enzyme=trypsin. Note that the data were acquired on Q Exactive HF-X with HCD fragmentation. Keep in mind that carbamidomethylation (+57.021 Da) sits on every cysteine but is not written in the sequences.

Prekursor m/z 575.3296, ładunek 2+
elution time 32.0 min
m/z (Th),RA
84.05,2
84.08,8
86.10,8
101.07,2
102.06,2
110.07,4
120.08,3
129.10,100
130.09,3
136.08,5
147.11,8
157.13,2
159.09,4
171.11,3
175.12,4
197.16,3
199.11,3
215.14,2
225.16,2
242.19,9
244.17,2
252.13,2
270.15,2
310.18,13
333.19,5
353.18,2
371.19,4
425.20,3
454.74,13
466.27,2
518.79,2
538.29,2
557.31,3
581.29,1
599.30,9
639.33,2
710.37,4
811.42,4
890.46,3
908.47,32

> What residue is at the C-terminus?
That is lysine (K).

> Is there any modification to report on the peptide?
No, there is none to report.

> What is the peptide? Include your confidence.
LKPTATIDYK
Confidence in the match: 99%

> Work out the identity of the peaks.
147.11 is y1 +K | 310.18 is y2 +Y | 425.20 is y3 +D | 538.29 is y4 +I | 639.33 is y5 +T | 710.37 is y6 +A | 811.42 is y7 +T | 908.47 is y8 +P | 454.74 is y8^2 | 518.79 is y9^2 +K | 242.19 is b2 +LK | 129.10 is y1-H2O | 130.09 is y1-NH3 | 890.46 is y8-H2O | 225.16 is b2-NH3 | 252.13 is internal PTA-H2O | 270.15 is internal PTA | 371.19 is internal PTAT | 599.30 is internal PTATID | 84.08 is K-NH3 immonium | 86.10 is L/I immonium | 136.08 is Y immonium

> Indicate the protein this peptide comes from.
Small ribosomal subunit protein bS18c (rps18, D1J7B6), residues 46 to 55.

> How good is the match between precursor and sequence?
Since the calculated m/z is 575.3293, the error works out to +0.5 ppm.